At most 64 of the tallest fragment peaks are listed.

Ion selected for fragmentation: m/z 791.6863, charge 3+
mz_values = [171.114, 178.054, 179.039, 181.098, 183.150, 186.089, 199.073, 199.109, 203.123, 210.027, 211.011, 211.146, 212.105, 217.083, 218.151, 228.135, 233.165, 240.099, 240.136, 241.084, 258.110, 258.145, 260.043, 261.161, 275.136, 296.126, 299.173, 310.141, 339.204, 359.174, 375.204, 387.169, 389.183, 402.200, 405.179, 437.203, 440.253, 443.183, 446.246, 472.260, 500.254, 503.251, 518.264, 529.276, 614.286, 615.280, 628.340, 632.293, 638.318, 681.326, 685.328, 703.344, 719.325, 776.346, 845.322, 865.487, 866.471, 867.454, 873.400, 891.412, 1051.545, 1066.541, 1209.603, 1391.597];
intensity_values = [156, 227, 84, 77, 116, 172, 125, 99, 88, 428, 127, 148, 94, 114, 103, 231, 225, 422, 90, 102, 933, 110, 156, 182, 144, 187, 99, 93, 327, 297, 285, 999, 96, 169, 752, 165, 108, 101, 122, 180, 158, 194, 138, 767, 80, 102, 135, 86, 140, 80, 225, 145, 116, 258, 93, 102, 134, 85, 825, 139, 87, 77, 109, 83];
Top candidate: ESPLQTPTEDGSEEPGSETSD(-h2o)AK - outside chance, 30%; ESPLQTPTEDGSEEPGSETS(-h2o)DAK - outside chance, 10%; anything else - uncertain, 60%
The doubt is over which residue is modified.
Observed mass: 2372.037 Da
Peak assignments, assuming the first:
b2-H2O 199.073
b2 217.083
y2 218.151
b3-H2O 296.126
y4 402.200
y9++ 437.203
y5 503.251
y6-H2O 614.286
y6 632.293
b6-H2O 638.318
y7 719.325
y8 776.346
y9 873.400

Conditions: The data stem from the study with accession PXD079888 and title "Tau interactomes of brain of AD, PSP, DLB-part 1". The biological material was derived from Homo sapiens. T18 anti-misfolded tau immunoprecipitation from PBS- or sarkosyl-soluble brain fractions, on-bead trypsin digestion; nanoLC C18 120 min gradient, Q Exactive DDA Top15 HCD, label-free quantification. Recorded for this sample: material: postmortem brain; clinical group: progressive supranuclear palsy; treatment: pull-down with T18 anti-misfolded tau antibody. Digestion of the proteins employed trypsin. Instrument and fragmentation method: Q Exactive, HCD.